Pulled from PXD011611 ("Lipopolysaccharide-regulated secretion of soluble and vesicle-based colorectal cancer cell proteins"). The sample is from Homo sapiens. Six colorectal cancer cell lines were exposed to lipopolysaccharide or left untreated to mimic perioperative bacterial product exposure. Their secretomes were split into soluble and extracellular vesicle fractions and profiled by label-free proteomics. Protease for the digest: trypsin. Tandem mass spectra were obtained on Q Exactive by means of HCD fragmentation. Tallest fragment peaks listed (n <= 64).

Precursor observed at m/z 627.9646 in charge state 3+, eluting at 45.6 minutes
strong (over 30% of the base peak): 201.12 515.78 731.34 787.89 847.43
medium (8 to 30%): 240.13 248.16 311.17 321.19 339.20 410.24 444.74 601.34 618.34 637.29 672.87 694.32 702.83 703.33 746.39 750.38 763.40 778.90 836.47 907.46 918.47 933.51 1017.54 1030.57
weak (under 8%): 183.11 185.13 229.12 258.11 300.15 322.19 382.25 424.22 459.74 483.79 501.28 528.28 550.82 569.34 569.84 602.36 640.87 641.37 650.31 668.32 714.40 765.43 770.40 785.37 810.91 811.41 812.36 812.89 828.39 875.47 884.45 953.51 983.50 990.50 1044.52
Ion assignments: no ion series assigned
Candidate sequences: unknown
Precursor neutral mass: 1880.872 Da